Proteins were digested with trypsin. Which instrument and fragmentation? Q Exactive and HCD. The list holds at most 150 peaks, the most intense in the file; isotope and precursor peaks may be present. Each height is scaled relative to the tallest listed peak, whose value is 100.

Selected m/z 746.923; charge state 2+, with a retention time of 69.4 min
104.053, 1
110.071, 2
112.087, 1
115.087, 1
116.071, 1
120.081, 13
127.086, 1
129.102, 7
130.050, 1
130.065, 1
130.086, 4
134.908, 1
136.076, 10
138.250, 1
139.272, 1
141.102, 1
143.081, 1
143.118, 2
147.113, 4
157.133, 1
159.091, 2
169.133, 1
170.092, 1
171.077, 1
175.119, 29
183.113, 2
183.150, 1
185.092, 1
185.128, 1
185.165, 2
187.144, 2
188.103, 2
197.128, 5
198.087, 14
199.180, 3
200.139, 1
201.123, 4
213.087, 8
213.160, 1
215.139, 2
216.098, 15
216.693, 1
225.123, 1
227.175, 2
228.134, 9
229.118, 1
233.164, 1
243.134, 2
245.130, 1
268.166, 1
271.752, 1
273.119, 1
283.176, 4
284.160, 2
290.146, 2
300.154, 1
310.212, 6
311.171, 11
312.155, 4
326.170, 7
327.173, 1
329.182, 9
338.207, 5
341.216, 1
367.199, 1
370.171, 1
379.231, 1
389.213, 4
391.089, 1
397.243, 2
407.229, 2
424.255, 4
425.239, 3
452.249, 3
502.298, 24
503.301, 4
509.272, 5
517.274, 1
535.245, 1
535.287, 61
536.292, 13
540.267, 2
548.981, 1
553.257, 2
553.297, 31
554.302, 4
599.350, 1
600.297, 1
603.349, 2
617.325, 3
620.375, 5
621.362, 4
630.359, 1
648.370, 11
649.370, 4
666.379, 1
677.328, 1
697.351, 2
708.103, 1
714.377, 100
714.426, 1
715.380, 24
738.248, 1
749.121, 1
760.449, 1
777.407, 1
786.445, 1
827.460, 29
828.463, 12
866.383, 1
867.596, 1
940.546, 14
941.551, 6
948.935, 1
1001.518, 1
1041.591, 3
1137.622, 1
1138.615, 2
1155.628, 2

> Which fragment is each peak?
175.119 [y1], 290.146 [y2], 389.213 [y3], 502.298 [y4], 617.325 [y5], 714.377 [y6], 827.460 [y7], 940.546 [y8], 1041.591 [y9], 1155.628 [y10], 225.123 [b2], 338.207 [b3], 452.249 [b4], 553.297 [b5], 666.379 [b6], 273.119 [y2-NH3], 600.297 [y5-NH3], 697.351 [y6-NH3], 1137.622 [y10-H2O], 1138.615 [y10-NH3], 535.287 [b5-H2O], 648.370 [b6-H2O], 197.128 [a2], 310.212 [a3], 424.255 [a4], 185.092 [int(PD-CO)], 185.165 [int(IV-CO)], 187.144 [int(TL-CO)], 188.103 [int(NT-CO)], 198.087 [int(NT-H2O)], 199.180 [int(LI-CO)], 200.139 [int(IN-CO)], 201.123 [int(DI-CO)], 213.087 [int(PD)], 213.160 [int(IV)], 215.139 [int(TL)], 216.098 [int(NT)], 227.175 [int(LI)], 228.134 [int(IN)], 229.118 [int(DI)], 311.171 [int(INT-H2O)], 326.170 [int(IPD)], 329.182 [int(INT)], 341.216 [int(LIN)], 425.239 [int(PDIV)], 540.267 [int(PDIVD)], 112.087 [imm. R-NH3], 327.173 [int(IPD) M+1], 503.301 [y4 M+1], 536.292 [b5-H2O M+1], 554.302 [b5 M+1], 649.370 [b6-H2O M+1], 715.380 [y6 M+1], 828.463 [y7 M+1], 941.551 [y8 M+1]

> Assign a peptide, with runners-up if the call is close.
[Gln->pyro-Glu]-QLINTLIPDIVDR (99%)